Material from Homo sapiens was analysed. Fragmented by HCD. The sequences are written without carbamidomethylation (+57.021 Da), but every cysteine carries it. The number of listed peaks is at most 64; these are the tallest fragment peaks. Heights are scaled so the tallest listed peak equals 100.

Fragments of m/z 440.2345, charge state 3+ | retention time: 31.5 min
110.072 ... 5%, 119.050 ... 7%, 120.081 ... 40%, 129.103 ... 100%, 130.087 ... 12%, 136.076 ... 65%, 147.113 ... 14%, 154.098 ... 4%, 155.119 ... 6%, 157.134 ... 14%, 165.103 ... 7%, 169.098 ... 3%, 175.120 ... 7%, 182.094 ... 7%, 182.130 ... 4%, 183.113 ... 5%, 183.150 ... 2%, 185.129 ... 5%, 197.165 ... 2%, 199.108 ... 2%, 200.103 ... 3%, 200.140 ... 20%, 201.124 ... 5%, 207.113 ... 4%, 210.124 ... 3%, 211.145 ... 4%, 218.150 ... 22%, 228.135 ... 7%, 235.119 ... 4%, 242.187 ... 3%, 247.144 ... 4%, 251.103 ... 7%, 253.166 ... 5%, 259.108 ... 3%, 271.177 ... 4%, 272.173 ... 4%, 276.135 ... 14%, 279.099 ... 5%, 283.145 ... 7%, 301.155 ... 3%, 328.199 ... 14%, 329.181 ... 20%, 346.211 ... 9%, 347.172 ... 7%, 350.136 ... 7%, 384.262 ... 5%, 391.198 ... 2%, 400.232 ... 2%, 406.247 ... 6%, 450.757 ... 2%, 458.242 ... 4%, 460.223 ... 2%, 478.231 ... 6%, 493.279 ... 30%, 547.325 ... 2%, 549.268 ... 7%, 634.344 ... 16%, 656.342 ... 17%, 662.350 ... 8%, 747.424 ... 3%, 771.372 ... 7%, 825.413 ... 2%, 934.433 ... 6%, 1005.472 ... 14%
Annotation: y1 +K 147.113; y2 +A 218.150; y3 +Q 346.211; y4 +F 493.279; y4^2+ 247.144; y5 +Y 656.342; y6 +D 771.372; y7 +Y 934.433; y8 +A 1005.472; y1-H2O 129.103; y1-NH3 130.087; y2-H2O 200.140; y2-NH3 201.124; y3-H2O 328.199; y3-NH3 329.181; b2-NH3 169.098; int(QA) 200.103; int(YD-CO) 251.103; int(FQ) 276.135; int(YD) 279.099; int(FQA) 347.172; int(AYD) 350.136; int(KAYD) 478.231; imm(F) 120.081; imm(Y) 136.076
Interpretation: GKKAYDYFQAK - 90%
PTMs: none | Molecular formula: C62H91N15O17 | Calculated monoisotopic mass: 1317.6717 Da | Intensity explained: 71% | Precursor neutral mass: 1317.682 Da